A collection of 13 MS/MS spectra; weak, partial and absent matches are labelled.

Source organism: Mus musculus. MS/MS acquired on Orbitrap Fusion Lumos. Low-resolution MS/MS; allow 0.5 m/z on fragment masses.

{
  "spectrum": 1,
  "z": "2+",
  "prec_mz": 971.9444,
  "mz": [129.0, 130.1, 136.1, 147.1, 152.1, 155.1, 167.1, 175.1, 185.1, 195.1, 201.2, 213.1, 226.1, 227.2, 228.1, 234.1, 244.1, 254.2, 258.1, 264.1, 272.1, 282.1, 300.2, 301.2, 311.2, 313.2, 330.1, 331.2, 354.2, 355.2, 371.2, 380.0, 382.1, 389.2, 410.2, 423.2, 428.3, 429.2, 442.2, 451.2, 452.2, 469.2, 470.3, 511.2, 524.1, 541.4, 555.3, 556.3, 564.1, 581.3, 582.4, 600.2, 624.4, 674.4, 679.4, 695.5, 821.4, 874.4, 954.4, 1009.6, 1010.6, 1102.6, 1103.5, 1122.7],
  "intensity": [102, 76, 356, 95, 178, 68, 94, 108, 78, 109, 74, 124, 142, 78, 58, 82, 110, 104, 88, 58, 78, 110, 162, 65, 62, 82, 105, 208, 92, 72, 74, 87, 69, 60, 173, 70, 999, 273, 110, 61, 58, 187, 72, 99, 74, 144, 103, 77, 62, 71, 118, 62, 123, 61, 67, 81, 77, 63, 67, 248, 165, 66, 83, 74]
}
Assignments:
147.1 y1 +K
234.1 y2 +S
331.2 y3 +P
428.3 y4 +P
541.4 y5 +L
1009.6 y10
1122.7 y11 +L
213.1 b2 +DP
380.0 b3 +S[Phospho]
564.1 b5 +PS
821.4 b7 +QE
1102.6 b10 +LPA
313.2 y3-H2O
410.2 y4-H2O
195.1 b2-H2O
282.1 b3-H3PO4
674.4 b6-H2O
185.1 a2
429.2 y4 isotope
1010.6 y10 isotope
Match: DPS[Phospho]PSQELPAGQDLPPSK (confidence 75%); else DPSPS[Phospho]QELPAGQDLPPSK (confidence 25%)
Source protein: Regulator of G-protein signaling 3 (Rgs3, Q9DC04)

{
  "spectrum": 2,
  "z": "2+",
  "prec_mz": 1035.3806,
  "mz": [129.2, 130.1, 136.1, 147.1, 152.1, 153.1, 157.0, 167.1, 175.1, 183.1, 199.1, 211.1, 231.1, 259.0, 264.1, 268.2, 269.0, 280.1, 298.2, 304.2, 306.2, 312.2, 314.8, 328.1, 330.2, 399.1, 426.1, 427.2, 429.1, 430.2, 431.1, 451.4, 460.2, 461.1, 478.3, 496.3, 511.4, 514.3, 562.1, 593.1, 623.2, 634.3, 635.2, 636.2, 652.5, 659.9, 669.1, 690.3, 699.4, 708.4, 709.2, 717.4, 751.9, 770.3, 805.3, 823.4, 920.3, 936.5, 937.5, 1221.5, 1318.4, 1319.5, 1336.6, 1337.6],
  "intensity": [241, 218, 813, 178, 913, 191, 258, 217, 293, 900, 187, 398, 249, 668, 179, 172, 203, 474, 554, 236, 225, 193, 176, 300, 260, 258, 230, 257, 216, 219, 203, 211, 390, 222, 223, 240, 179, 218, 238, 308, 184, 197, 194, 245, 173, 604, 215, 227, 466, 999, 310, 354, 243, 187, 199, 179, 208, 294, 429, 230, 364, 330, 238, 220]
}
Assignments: nothing assigned
Match: no peptide assigned

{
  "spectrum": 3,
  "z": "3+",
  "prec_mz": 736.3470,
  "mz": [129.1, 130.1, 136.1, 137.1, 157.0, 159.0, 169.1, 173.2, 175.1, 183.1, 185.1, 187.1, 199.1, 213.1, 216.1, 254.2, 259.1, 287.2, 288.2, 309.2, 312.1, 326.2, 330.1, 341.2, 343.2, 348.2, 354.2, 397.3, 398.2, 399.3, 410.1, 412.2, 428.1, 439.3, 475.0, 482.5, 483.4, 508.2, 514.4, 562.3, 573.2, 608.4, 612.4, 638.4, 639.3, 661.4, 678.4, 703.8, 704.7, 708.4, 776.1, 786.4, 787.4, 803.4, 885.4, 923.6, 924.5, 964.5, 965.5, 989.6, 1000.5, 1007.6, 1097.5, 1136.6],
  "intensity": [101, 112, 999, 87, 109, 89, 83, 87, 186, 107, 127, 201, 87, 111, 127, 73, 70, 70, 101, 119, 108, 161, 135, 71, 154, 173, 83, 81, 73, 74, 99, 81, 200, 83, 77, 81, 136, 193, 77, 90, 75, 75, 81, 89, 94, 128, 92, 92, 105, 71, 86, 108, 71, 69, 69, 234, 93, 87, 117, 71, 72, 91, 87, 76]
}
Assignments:
175.1 y1 +R
343.2 y3 +PA
399.3 y7++
216.1 b2 +SQ
287.2 b3 +A
326.2 y3-NH3
412.2 y4-H3PO4
483.4 y5-H3PO4
786.4 y8-H3PO4
885.4 y9-H3PO4
1000.5 y10-H3PO4
1097.5 y11-H3PO4
199.1 b2-NH3
708.4 b7-NH3
259.1 a3
612.4 b6 or y6-H3PO4
703.8 prec-H3PO4+++
787.4 y8-H3PO4 isotope
Match: SQAPLDLSLSPDVSSEAS[Phospho]PAR (confidence 95%)
Calculated mass: 2206.0155 Da | Share of listed intensity explained: 24% | Source protein: Pecanex-like protein 3 (Pcnx3, Q8VI59) | Residues whose order the peaks leave open: S1-Q2, P4-S14, S15-S18, P19-A20

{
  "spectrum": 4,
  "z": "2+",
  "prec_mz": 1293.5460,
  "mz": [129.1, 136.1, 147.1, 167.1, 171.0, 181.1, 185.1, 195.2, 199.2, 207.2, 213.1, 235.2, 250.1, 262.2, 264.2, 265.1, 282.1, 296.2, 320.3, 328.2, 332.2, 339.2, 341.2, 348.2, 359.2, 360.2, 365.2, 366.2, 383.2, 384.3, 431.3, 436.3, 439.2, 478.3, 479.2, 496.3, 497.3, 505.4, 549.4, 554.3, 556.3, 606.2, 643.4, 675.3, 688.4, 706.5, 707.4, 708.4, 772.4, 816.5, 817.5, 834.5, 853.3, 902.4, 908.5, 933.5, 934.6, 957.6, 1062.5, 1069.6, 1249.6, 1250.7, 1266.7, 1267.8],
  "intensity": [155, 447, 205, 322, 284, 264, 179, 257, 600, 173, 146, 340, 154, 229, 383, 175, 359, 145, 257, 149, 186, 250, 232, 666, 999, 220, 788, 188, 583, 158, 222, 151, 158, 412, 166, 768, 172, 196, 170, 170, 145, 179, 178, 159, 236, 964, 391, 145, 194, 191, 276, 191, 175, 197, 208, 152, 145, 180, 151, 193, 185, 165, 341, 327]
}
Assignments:
147.1 y1 +K
262.2 y2 +D
359.2 y3 +P
496.3 y4 +H
706.5 y6 +PL
834.5 y7 +Q
933.5 y8 +V
1062.5 y9 +E
1266.7 y11 +GF
235.2 b2 +YA
332.2 b3 +P
129.1 y1-H2O
341.2 y3-H2O
478.3 y4-H2O
816.5 y7-H2O
817.5 y7-NH3
207.2 a2
360.2 y3 isotope
479.2 y4-H2O isotope
497.3 y4 isotope
707.4 y6 isotope
1267.8 y11 isotope
Match: YAPTTT[Phospho]PS[Phospho]PEDGFEVQPLHPDK (confidence 25%); else YAPTT[Phospho]T[Phospho]PSPEDGFEVQPLHPDK (confidence 20%); else YAPT[Phospho]TTPS[Phospho]PEDGFEVQPLHPDK (confidence 15%); else YAPTT[Phospho]TPS[Phospho]PEDGFEVQPLHPDK (confidence 10%)

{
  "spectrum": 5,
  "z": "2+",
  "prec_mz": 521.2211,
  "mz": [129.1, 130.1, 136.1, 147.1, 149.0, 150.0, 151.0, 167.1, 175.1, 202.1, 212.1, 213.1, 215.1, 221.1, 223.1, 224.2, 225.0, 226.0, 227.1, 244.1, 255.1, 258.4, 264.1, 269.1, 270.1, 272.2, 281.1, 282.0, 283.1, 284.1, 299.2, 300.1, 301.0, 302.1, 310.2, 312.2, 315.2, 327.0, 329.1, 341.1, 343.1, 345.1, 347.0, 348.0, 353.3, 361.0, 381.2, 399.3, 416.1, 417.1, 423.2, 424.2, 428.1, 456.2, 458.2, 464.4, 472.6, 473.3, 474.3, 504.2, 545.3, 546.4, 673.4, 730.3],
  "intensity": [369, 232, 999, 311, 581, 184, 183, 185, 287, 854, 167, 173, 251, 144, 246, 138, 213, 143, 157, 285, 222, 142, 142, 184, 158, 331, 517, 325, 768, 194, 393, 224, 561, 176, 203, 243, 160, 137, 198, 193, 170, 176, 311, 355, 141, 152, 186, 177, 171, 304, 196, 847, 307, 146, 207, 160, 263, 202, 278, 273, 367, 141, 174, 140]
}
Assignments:
175.1 y1 +R
272.2 y2 +P
474.3 y4 +TT
545.3 y5 +A
673.4 y7 +GA
730.3 y8 +G
255.1 b2 +S[Phospho]S
312.2 b3 +G
227.1 a2
341.1 a4
546.4 y5 isotope
Match: S[Phospho]SGGGAATTPR (confidence 60%); else SS[Phospho]GGGAATTPR (confidence 40%)
Source protein: RNA-binding protein MEX3D (Mex3d, Q3UE17)

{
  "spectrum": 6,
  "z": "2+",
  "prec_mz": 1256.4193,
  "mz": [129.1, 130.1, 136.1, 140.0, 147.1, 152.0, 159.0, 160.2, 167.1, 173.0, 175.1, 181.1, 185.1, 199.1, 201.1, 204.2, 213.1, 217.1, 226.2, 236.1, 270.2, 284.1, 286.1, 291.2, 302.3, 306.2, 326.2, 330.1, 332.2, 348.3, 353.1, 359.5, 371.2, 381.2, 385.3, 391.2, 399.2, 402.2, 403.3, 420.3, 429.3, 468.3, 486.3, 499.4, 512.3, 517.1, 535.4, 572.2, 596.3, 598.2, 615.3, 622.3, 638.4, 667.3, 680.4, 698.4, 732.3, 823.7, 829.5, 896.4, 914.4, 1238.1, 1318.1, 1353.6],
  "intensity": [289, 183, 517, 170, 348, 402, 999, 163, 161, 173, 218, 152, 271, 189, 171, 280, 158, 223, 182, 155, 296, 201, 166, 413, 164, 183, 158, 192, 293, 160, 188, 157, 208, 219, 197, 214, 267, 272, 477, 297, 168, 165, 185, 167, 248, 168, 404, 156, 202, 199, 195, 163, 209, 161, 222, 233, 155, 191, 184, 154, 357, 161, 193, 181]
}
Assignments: nothing assigned
Match: none found

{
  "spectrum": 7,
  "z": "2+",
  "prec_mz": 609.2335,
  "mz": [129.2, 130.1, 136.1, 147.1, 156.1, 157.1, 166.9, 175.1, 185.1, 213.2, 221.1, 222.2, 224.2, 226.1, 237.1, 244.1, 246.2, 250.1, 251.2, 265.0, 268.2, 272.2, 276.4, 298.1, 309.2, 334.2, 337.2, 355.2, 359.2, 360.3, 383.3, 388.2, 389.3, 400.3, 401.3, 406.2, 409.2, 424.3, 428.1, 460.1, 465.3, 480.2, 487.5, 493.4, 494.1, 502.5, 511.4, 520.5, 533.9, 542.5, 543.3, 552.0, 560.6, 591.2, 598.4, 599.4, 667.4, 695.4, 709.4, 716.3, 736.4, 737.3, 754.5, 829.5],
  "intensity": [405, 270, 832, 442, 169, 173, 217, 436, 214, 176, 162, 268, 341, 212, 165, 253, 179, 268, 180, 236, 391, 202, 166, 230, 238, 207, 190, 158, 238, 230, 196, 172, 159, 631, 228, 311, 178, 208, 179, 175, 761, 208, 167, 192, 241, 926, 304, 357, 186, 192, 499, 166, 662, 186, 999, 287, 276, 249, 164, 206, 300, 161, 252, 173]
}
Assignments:
175.1 y1 +R
400.3 y3 +PQ
598.4 y5 +PT
265.0 b2 +S[Phospho]P
157.1 y1-H2O
667.4 y6-H3PO4
754.5 y7-H3PO4
268.2 b3-H3PO4
355.2 b4-H3PO4
237.1 a2
383.3 y6++ or y3-NH3
560.6 prec-H3PO4++
401.3 y3 isotope
599.4 y5 isotope
Match: S[Phospho]PTSS[Phospho]PTPQR (confidence 95%)
Calculated mass: 1216.4526 Da | Share of listed intensity explained: 28% | Source protein: Dynamin-1 (Dnm1, P39053) | Residues whose order the peaks leave open: S1-P2, T3-S5, P6-T7, P8-Q9

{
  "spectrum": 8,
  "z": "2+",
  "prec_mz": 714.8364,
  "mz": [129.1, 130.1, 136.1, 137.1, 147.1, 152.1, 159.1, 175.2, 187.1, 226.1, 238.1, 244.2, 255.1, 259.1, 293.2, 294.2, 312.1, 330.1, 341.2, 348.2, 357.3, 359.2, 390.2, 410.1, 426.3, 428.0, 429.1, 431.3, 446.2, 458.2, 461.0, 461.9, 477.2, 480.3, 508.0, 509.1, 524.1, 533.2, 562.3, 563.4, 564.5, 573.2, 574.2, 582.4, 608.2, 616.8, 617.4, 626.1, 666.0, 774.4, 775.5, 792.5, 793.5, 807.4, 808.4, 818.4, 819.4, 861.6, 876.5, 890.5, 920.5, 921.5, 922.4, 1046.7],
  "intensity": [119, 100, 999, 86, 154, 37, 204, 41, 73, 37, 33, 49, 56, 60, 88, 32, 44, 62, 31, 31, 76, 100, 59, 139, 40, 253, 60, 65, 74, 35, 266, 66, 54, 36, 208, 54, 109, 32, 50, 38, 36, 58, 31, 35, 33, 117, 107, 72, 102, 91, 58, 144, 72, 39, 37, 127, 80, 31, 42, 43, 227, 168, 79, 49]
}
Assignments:
147.1 y1 +K
357.3 y3 +PL
524.1 y4 +S[Phospho]
890.5 y7 +PLR
187.1 b2 +SV
244.2 b3 +G
129.1 y1-H2O
426.3 y4-H3PO4
582.4 y5-H3PO4
792.5 y7-H3PO4
226.1 b3-H2O
807.4 b8-H3PO4
159.1 a2
608.2 a6
666.0 prec-H3PO4++
Match: SVGQS[Phospho]PLRS[Phospho]PLK (confidence 99%)
Calculated mass: 1427.6575 Da | Share of listed intensity explained: 21% | Source protein: Bridge-like lipid transfer protein family member 1 (Bltp1, A2AAE1) | Residues whose order the peaks leave open: S1-V2, Q4-S5, P6-R8, P10-L11

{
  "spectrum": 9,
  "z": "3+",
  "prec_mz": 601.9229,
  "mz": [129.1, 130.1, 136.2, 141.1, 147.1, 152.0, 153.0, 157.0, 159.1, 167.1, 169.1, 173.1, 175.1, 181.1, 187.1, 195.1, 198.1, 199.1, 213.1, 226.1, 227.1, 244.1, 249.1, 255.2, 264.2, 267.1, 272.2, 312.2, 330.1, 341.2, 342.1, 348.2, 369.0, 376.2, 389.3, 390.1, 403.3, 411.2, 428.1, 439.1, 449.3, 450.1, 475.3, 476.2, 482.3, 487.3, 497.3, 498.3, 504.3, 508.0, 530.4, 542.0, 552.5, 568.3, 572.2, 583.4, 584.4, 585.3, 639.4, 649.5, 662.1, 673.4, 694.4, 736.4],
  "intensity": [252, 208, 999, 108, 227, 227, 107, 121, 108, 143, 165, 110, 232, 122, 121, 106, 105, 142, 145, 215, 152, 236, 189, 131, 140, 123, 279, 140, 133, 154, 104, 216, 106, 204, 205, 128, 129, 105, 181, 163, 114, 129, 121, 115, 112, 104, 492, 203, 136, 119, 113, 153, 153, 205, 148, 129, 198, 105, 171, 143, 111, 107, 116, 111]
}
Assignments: nothing assigned
Match: unidentified

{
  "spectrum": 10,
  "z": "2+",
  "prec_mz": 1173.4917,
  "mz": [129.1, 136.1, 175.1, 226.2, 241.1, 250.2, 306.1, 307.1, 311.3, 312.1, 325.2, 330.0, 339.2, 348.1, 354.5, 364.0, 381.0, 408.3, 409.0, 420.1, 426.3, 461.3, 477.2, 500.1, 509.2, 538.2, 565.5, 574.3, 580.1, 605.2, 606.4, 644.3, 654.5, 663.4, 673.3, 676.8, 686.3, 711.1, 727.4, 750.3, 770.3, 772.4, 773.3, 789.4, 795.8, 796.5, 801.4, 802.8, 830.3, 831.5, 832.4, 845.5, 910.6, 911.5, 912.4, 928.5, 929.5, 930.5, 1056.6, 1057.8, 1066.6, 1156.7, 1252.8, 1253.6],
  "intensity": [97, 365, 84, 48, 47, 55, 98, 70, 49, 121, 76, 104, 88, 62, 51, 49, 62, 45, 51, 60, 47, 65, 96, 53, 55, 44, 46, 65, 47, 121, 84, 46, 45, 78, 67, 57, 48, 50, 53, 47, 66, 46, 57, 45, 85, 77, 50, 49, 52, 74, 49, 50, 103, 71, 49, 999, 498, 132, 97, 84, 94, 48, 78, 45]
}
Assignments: nothing assigned
Match: not identified

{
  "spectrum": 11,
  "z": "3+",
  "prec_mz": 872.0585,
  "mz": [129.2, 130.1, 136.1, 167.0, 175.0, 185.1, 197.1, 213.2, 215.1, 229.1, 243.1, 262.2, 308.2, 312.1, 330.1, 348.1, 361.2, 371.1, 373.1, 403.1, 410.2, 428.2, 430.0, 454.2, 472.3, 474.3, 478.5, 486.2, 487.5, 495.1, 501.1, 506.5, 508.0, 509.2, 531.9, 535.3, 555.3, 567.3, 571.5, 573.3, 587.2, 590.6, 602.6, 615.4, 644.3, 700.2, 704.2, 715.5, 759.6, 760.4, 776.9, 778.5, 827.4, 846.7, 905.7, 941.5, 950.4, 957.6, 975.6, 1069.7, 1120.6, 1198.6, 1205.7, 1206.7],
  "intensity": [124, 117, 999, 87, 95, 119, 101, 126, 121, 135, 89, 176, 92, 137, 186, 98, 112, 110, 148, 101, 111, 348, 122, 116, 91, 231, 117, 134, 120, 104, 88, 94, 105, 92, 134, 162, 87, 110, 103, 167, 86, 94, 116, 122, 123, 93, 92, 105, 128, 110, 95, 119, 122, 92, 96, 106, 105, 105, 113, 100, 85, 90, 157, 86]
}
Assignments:
262.2 y2 +DK
361.2 y3 +V
474.3 y4 +L
573.3 y5 +V
644.3 y6 +A
759.6 y7 +D
975.6 y9 +ES
1205.7 y11 +TE
312.1 b3 +GSS[Phospho]
129.2 y1-H2O
555.3 y5-H2O
957.6 y9-H2O
535.3 b10-H3PO4++
1198.6 b11-H3PO4
1206.7 y11 isotope
Match: GSS[Phospho]PDVHT[Phospho]LLEITEESDAVLVDK (confidence 65%); else GS[Phospho]S[Phospho]PDVHTLLEITEESDAVLVDK (confidence 15%); else GS[Phospho]SPDVHT[Phospho]LLEITEESDAVLVDK (confidence 15%)
Source protein: Caveolae-associated protein 1 (Cavin1, O54724)

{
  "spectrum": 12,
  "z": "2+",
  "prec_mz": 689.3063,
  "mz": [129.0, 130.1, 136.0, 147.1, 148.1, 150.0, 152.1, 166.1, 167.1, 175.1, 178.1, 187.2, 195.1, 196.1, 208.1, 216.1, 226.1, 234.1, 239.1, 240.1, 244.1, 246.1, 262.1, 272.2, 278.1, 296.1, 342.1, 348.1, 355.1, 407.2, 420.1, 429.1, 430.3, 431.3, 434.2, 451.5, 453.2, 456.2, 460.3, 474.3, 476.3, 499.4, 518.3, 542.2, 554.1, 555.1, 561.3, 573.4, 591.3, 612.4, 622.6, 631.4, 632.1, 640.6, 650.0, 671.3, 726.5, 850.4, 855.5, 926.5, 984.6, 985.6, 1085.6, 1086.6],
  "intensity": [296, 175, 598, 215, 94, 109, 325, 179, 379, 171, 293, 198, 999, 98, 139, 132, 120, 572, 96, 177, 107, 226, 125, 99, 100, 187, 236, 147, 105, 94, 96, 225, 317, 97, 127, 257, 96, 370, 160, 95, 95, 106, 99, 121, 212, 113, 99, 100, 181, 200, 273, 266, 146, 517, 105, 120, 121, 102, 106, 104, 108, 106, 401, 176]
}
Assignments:
147.1 y1 +K
234.1 y2 +S
430.3 y4 +PV
195.1 b2 +GH
296.1 b3 +T
554.1 b5 +EE
129.0 y1-H2O
216.1 y2-H2O
499.4 y5-H3PO4
612.4 y6-H3PO4
726.5 y7-H3PO4
855.5 y8-H3PO4
984.6 y9-H3PO4
1085.6 y10-H3PO4
278.1 b3-H2O
407.2 b4-H2O
850.4 b8-H3PO4
474.3 b9-H3PO4++
167.1 a2
640.6 prec-H3PO4++
431.3 y4 isotope
1086.6 y10-H3PO4 isotope
Match: GHTEENLS[Phospho]PVSK (confidence 98%)
Calculated mass: 1376.5973 Da | Share of listed intensity explained: 44% | Source protein: Soluble lamin-associated protein of 75 kDa (Fam169a, Q5XG69) | Residues whose order the peaks leave open: G1-H2, N6-S8, P9-V10

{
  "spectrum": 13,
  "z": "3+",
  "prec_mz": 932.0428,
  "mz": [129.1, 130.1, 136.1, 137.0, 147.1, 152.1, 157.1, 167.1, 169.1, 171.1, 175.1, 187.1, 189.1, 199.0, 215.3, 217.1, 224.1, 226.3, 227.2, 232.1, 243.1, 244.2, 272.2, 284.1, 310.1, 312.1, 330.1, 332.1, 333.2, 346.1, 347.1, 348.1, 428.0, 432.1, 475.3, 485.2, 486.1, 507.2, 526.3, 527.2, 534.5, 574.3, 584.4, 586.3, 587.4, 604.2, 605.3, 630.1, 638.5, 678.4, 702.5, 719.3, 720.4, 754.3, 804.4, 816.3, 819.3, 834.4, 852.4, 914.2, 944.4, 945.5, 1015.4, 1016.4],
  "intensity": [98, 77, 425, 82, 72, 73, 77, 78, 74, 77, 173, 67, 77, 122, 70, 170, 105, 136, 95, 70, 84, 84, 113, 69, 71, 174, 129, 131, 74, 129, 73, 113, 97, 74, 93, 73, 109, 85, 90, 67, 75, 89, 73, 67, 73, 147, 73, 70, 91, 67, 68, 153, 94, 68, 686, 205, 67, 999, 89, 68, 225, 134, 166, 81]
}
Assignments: nothing assigned
Match: none found